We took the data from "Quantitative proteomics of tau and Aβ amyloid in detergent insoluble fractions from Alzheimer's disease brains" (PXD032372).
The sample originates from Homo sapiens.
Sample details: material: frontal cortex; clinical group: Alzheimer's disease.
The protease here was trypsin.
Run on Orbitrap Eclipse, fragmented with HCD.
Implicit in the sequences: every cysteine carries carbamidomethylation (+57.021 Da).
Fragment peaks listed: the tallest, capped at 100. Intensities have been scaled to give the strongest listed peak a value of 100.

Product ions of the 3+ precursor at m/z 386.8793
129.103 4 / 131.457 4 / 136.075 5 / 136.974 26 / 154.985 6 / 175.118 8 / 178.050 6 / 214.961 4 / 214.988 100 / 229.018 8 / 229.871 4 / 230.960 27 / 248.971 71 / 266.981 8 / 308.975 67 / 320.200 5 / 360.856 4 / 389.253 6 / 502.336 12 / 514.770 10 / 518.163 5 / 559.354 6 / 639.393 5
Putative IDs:
* IQDYHILTR - strong, 90%
Mods: none
Formula: C52H83N15O15
From protein: Tyrosine-protein kinase JAK2 (JAK2, O60674)
Location: 218-226
Organism: Homo sapiens
Precursor neutral mass: 1157.616 Da
Annotated peaks:
mz,ion
136.075,immonium Y
175.118,y1
320.200,y5²⁺
389.253,y3
502.336,y4
639.393,y5